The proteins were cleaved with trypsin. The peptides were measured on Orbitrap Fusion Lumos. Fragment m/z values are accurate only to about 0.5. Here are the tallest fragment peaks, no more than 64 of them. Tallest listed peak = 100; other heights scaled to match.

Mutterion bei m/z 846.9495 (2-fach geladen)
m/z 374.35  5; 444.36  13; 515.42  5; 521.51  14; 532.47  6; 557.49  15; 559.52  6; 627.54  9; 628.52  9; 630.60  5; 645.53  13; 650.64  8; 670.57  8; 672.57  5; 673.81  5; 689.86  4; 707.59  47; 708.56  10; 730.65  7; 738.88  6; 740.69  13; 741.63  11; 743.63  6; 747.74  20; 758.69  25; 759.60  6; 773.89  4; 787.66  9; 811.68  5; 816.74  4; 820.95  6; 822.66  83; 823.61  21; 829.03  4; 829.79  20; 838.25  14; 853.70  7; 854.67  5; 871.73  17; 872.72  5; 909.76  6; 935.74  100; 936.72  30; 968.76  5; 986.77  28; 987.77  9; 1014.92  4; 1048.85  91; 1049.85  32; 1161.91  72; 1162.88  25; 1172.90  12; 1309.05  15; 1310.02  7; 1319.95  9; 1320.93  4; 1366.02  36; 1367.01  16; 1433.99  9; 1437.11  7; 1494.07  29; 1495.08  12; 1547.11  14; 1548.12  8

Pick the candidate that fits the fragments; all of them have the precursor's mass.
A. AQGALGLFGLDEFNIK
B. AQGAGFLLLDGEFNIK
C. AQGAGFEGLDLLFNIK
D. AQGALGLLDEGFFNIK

The answer is AQGAGFLLLDGEFNIK, option B. The number of matched b and y ions is 14 for A, 23 for B, 14 for C and 13 for D.

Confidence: high
Annotated peaks: 374.35 = y(3) | 515.42 = b(6)-NH3 | 521.51 = y(4) | 532.47 = b(6) | 627.54 = b(7)-H2O | 645.53 = b(7) | 650.64 = y(5) | 707.59 = y(6) | 708.56 = y(6) isotope | 730.65 = a(8) | 740.69 = b(8)-H2O | 747.74 = y(14)++ | 758.69 = b(8) | 759.60 = b(8) isotope | 811.68 = y(15)++ | 822.66 = y(7) | 823.61 = y(7) isotope | 838.25 = parent-H2O++ | 853.70 = b(9)-H2O | 871.73 = b(9) | 872.72 = b(9) isotope | 935.74 = y(8) | 936.72 = y(8) isotope | 968.76 = b(10)-H2O | 986.77 = b(10) | 987.77 = b(10) isotope | 1048.85 = y(9) | 1049.85 = y(9) isotope | 1161.91 = y(10) | 1162.88 = y(10) isotope | 1172.90 = b(12) | 1309.05 = y(11) | 1310.02 = y(11) isotope | 1319.95 = b(13) | 1320.93 = b(13) isotope | 1366.02 = y(12) | 1367.01 = y(12) isotope | 1433.99 = b(14) | 1437.11 = y(13) | 1494.07 = y(14) | 1495.08 = y(14) isotope | 1547.11 = b(15) | 1548.12 = b(15) isotope